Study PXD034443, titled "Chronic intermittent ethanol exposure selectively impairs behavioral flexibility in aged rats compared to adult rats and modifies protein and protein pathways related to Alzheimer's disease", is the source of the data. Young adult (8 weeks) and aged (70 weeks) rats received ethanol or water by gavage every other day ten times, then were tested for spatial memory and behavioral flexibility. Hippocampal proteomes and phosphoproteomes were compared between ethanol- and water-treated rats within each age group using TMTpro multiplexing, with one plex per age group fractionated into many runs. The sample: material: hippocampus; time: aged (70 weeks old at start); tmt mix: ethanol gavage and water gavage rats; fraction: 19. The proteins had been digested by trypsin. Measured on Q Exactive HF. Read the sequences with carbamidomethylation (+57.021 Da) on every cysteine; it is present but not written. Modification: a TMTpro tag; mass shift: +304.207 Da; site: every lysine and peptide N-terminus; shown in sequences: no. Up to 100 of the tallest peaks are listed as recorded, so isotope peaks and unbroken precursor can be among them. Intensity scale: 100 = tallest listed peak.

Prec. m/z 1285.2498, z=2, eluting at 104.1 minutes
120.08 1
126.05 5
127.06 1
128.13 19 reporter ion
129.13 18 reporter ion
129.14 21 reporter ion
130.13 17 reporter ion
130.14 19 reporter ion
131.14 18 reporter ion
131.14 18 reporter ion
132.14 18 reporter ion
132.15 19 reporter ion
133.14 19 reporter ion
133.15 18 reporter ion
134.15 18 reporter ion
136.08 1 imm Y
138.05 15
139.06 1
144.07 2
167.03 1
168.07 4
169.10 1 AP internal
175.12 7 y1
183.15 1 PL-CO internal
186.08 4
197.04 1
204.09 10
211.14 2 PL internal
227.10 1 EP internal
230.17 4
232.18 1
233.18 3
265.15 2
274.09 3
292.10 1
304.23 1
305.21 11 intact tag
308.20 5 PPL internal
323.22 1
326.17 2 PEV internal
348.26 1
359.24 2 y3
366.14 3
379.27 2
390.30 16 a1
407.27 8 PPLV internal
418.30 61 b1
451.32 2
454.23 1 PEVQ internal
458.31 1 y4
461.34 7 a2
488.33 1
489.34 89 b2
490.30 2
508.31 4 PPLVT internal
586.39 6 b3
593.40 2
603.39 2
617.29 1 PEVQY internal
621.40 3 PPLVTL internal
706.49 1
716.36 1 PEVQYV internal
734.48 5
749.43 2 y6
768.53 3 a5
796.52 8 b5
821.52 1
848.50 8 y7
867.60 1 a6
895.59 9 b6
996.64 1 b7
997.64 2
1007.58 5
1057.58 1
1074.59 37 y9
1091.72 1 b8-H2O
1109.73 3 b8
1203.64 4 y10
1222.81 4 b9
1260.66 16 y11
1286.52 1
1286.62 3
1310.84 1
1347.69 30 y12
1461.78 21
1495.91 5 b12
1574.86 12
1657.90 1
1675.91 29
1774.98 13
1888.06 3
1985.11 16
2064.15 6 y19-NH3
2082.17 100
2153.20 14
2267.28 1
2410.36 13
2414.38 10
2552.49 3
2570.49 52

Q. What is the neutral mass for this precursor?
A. By the relation M = (m/z − 1.00728) × 2, M is 2568.485 Da.

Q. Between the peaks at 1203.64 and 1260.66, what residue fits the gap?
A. Taking the difference yields 57.02, in agreement with glycine (G), residue mass 57.02.

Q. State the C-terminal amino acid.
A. The residue is arginine (R).

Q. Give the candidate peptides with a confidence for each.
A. LAPPLVTLLSGEPEVQYVALR
Confidence: very high

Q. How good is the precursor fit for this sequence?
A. The error is 0.0 ppm relative to the theoretical m/z of 1285.2499.

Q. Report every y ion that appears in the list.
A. y1, y3, y4, y6, y7, y9, y10, y11 and y12.

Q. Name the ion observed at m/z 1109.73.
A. m/z 1109.73 is due to b8, that is, the first 8 residues (LAPPLVTL), charge 1+.